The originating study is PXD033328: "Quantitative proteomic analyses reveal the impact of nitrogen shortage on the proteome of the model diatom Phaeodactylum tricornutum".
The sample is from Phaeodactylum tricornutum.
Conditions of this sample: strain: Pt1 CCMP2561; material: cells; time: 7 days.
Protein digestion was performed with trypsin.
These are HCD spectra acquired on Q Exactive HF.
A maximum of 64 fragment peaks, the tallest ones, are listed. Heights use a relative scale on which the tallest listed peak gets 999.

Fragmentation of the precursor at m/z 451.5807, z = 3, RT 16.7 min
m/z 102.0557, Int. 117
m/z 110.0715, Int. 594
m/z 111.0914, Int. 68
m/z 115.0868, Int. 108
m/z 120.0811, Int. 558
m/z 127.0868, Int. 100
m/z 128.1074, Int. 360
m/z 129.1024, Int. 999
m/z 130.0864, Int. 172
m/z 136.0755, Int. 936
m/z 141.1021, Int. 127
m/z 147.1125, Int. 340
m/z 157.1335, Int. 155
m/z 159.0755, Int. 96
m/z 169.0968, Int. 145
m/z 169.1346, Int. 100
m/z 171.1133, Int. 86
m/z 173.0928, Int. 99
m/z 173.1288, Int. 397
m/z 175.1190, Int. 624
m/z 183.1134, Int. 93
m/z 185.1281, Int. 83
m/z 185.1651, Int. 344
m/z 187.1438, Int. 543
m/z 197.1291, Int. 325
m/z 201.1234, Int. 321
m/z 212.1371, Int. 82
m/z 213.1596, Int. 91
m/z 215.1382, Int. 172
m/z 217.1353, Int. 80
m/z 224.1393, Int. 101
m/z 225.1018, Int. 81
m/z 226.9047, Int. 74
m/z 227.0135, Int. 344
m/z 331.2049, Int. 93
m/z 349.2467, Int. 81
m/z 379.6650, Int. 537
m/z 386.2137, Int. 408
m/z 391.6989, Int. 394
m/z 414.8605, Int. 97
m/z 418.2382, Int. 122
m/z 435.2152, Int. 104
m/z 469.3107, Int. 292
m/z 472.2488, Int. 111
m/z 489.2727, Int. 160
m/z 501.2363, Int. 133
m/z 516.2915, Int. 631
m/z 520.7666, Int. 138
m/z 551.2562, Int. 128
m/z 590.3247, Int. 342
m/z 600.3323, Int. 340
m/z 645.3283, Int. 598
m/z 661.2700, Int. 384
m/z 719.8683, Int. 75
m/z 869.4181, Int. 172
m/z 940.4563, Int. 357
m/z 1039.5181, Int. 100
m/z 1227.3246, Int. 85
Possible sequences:
  VTIVASHEGQVGR | 0.99
Modifications: none | Calculated monoisotopic mass: 1351.7208 Da | Precursor error: -0.4 ppm | Organism: Phaeodactylum tricornutum | Precursor neutral mass: 1351.720 Da | Stretches of unproven order: V1-T2, G9-Q10, V11-G12
Assigned peaks:
ion	m/z
imm. E	102.0557
imm. H	110.0715
a2+	173.1288
y1+	175.1190
b2-H2O+	183.1134
b2+	201.1234
y3+	331.2049
y7++	391.6989
y8++	435.2152
y5+	516.2915
y6+	645.3283
y8+	869.4181
y9+	940.4563
y10+	1039.5181